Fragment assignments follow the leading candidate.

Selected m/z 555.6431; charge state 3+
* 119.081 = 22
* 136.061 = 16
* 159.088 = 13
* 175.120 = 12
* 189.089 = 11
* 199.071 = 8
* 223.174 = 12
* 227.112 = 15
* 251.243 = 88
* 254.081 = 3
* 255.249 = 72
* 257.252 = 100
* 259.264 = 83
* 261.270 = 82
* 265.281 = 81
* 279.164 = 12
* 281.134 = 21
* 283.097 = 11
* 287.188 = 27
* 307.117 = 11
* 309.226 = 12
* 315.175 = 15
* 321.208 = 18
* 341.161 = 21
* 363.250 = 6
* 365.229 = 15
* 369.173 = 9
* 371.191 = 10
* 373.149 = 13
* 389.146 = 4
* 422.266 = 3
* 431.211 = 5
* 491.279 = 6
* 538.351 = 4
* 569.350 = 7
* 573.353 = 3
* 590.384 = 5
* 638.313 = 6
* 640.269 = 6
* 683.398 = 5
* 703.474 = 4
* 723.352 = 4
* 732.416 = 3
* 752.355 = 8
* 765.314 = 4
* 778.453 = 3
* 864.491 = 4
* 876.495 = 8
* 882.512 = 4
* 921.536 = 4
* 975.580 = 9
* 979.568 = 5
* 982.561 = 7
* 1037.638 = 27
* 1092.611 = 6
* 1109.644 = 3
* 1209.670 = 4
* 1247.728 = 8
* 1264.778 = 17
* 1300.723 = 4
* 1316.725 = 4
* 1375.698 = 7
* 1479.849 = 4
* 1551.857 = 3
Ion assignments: 175.120 [y1] | 1037.638 [y6] | 1264.778 [y8] | 683.398 [y9²⁺] | 1551.857 [y11] | 590.384 [y2-NH3] | 703.474 [y3-NH3] | 1247.728 [y8-NH3] | 732.416 [y10-NH3²⁺]
Suggested sequence: (ac)-AADTQVSETLK(tmtpro)R, fairly confident
Precursor error: +0.5 ppm; Backbone bonds with an ion: 5 of 11; Protein's organism: Cricetulus griseus

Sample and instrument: The material is from Cricetulus griseus. Experimental condition: run type: fraction series; strain: CHO-K1 GS; material: cells; extract: tryptic peptides, high pH reversed-phase fraction; fraction: fraction 1. For digestion, trypsin was used. Spectra from timsTOF Pro.